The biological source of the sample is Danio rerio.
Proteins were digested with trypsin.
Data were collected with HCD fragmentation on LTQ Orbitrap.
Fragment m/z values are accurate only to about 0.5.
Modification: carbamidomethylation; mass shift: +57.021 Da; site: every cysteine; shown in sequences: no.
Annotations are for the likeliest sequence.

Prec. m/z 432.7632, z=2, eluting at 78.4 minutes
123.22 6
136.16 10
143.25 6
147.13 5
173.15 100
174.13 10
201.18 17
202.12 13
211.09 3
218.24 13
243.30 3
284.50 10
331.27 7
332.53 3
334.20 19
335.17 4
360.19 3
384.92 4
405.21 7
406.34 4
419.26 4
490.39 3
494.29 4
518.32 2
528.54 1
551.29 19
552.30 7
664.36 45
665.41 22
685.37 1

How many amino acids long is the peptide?
Residues: 8.

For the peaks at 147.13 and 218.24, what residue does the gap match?
Gap of 71.11 observed, consistent with residue mass 71.04 for alanine (A).

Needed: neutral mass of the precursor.
The expression (m/z − 1.00728) × 2 evaluates to 863.512 Da.

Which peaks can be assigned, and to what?
136.16  Y immonium
147.13  y1+
173.15  a2+
201.18  b2+
218.24  y2+
331.27  y3+
551.29  y5+
552.30  y5+ 13C
664.36  y6+
665.41  y6+ 13C

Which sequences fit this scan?
SLLYGIAK (prob. 98%)

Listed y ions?
y1, y2, y3, y5 and y6.